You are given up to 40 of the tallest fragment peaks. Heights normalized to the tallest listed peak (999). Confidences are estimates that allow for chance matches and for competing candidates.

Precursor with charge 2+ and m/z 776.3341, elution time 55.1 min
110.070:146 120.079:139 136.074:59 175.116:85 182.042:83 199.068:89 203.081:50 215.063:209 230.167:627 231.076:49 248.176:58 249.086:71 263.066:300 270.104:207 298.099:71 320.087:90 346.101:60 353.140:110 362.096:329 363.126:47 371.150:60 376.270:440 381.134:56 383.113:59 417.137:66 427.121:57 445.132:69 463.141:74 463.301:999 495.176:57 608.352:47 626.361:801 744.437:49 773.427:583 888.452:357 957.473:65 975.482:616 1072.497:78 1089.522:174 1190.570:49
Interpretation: [Acetyl]-GDM[Oxidation]TNSDFYSK[TMT6plex]
Confidence: very high
Modifications: acetylation on the N-terminus, oxidation on M3 and a TMT 6/10/11-plex tag on K11 | Formula: C63[13C]4H99N14[15N]O25S | Monoisotopic mass: 1550.6762 Da | Intensity explained: 82% | Measured neutral mass: 1550.654 Da | Residues whose order the peaks leave open: G1-D2
Labelled peaks: {"463.301": "y2", "626.361": "y3", "230.167": "cleaved tag", "975.482": "y6", "773.427": "y4", "376.270": "y1", "888.452": "y5", "362.096": "b3", "263.066": "int. DM[Oxidation]", "215.063": "b2", "1089.522": "y7", "120.079": "imm F", "1072.497": "y7-NH3", "463.141": "b4", "298.099": "b3-CH4SO", "249.086": "int. M[Oxidation]T", "445.132": "b4-H2O", "957.473": "y6-H2O", "136.074": "imm Y", "231.076": "int. M[Oxidation]T-H2O", "1190.570": "y8", "608.352": "y3-H2O", "363.126": "int. M[Oxidation]TN"}

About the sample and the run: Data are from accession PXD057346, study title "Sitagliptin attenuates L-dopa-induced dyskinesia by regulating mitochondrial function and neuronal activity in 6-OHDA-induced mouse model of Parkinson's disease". Origin (species): Mus musculus. Peptides were produced with trypsin as the protease. Measured on Orbitrap Exploris 240 (HCD).